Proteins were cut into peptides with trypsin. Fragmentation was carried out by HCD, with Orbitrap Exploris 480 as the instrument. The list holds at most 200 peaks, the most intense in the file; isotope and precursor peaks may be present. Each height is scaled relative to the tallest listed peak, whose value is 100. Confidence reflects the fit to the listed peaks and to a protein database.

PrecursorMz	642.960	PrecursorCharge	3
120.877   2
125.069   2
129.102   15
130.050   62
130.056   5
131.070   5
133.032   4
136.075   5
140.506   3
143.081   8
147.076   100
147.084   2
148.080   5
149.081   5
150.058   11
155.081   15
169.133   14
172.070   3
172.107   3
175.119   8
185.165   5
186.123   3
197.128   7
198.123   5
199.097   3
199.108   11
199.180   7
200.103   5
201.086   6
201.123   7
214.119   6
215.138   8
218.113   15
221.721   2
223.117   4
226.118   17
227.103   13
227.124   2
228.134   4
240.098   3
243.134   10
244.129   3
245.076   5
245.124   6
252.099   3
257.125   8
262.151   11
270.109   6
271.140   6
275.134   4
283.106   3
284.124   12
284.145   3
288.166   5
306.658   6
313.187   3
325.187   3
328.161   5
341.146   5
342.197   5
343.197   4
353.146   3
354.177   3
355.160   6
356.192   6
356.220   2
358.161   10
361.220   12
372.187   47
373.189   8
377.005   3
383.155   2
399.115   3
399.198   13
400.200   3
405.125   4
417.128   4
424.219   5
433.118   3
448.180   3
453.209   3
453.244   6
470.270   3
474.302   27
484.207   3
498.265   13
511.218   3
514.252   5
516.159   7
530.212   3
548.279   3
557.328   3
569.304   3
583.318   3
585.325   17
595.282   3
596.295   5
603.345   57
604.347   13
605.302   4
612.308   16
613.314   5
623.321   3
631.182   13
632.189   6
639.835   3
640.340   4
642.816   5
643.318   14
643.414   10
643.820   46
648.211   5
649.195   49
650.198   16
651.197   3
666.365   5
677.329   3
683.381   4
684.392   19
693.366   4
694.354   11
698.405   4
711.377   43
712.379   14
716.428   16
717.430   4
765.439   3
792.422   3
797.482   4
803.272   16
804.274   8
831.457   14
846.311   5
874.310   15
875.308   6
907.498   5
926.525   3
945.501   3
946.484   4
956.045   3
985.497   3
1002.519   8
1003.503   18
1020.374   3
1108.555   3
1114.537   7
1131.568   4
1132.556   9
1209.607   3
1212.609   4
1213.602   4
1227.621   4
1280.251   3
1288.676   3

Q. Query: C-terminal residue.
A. The residue is glutamine (Q).

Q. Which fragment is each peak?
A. 147.076: y1; 218.113: y2; 275.134: y3; 372.187: y4; 1020.374: y10; 143.081: b2; 271.140: b3; 399.198: b4; 498.265: b5; 612.308: b6; 711.377: b7; 907.498: b9; 130.050: y1-NH3; 200.103: y2-H2O; 201.086: y2-NH3; 257.125: y3-H2O; 354.177: y4-H2O; 355.160: y4-NH3; 125.069: b2-H2O; 595.282: b6-NH3; 693.366: b7-H2O; 694.354: b7-NH3; 470.270: a5; 683.381: a7; 226.118: internal PGA; 270.109: internal DPG; 284.124: internal PEG; 313.187: internal VNV; 328.161: internal AQQ; 341.146: internal DPGA; 356.192: internal QQV; 433.118: internal PEGC(mmts); 649.195: internal PEGC(mmts)TD; 148.080: y1 iso1; 227.124: internal PGA iso1; 373.189: y4 iso1; 400.200: b4 iso1; 613.314: b6 iso1; 650.198: internal PEGC(mmts)TD iso1; 651.197: internal PEGC(mmts)TD iso2; 712.379: b7 iso1

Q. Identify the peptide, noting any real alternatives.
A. AAQQVNVPVPEGC(mmts)TDPGAQ, 99%

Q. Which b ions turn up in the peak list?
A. b2, b3, b4, b5, b6, b7 and b9.

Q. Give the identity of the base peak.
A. The peak at m/z 147.076 belongs to y1, i.e. the last residue (Q), charge 1+.